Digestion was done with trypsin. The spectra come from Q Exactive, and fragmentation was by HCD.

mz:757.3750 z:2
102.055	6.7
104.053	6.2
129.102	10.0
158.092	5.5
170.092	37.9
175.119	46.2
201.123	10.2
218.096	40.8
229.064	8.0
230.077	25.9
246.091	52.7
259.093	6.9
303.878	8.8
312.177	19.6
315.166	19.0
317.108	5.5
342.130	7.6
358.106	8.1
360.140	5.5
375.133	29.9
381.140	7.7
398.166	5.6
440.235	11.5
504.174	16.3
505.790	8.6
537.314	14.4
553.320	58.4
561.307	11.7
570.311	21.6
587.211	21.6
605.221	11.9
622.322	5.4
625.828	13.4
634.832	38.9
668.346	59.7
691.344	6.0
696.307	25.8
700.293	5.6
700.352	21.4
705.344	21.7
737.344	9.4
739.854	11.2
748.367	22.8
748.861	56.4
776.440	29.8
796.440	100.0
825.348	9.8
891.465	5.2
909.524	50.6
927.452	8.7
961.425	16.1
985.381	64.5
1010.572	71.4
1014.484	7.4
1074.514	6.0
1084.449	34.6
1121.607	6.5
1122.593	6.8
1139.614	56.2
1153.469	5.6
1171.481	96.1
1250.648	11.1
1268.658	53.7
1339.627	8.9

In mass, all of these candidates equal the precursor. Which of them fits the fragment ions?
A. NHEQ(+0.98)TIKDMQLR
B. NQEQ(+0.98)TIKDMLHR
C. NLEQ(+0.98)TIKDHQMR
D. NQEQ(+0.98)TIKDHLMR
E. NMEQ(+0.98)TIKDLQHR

E, i.e. NMEQ(+0.98)TIKDLQHR. Matched b and y ions by option: 3 for A, 4 for B, 3 for C, 3 for D and 21 for E.

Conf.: confident, 99%
Fragment assignments:
- y1 +R, 175.119
- y2 +H, 312.177
- y3 +Q, 440.235
- y4 +L, 553.320
- y5 +D, 668.346
- y6 +K, 796.440
- y7 +I, 909.524
- y8 +T, 1010.572
- y8^2, 505.790
- y9 +Q(+0.98), 1139.614
- y9^2, 570.311
- y10 +E, 1268.658
- y10^2, 634.832
- y11^2 +M, 700.352
- b2 +NM, 246.091
- b3 +E, 375.133
- b4 +Q(+0.98), 504.174
- b5 +T, 605.221
- b8 +IKD, 961.425
- b9 +L, 1074.514
- b11 +QH, 1339.627
- y1-NH3, 158.092
- y9-H2O, 1121.607
- y9-NH3, 1122.593
- y9-H2O^2, 561.307
- y10-H2O, 1250.648
- y10-H2O^2, 625.828
- y11-H2O^2, 691.344
- b2-NH3, 229.064
- b3-NH3, 358.106
- b5-H2O, 587.211
- b6-H2O, 700.293
- a2, 218.096
- precursor-H2O^2, 748.367
- precursor-NH3^2, 748.861
- int(EQ(+0.98)), 259.093
- int(EQ(+0.98)T-H2O), 342.130
- int(EQ(+0.98)T), 360.140
- imm(E), 102.055
- imm(M), 104.053